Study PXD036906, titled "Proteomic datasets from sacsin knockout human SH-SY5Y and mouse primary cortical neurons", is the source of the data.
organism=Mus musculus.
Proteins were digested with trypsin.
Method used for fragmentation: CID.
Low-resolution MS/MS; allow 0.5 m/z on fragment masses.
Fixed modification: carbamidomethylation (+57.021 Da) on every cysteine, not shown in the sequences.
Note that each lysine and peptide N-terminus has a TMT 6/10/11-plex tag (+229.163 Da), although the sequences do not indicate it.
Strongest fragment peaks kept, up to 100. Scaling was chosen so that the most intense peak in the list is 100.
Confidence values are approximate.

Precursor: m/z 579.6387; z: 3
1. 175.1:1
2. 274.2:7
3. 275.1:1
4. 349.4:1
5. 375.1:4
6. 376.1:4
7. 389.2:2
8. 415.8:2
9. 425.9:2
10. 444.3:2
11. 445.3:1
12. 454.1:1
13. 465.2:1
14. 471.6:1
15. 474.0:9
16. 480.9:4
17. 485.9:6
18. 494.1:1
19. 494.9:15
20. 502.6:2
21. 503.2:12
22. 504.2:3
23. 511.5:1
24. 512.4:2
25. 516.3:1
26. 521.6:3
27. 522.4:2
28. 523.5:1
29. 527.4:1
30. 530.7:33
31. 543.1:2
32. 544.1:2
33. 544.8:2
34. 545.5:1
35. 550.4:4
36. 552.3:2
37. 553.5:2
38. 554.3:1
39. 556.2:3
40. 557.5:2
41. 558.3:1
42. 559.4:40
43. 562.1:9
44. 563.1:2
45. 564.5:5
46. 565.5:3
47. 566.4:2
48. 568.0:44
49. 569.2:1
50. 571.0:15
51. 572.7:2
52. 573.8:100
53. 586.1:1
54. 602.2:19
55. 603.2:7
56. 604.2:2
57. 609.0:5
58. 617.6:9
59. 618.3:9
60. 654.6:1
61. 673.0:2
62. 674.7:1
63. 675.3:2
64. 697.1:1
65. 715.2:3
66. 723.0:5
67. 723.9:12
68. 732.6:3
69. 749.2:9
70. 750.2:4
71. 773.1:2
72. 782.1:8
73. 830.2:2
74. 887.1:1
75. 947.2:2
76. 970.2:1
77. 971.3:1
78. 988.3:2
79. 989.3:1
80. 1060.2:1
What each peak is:
274.2 y2
503.2 y4
749.2 y6
375.1 y6++
425.9 y7++
715.2 b5
988.3 b8
494.9 b8++
617.6 b10++
782.1 b13++
559.4 b9-H2O++ or y10-H2O++
568.0 y10++ or b9++
602.2 y5 or b4
723.9 b12-H2O++ or b12-NH3++
573.8 p-H2O+++
504.2 y4 isotope
750.2 y6 isotope
989.3 b8 isotope
ID: DLGSLN(deam)GTFVNDVR - tentative, 40%
Measured neutral mass: 1735.894 Da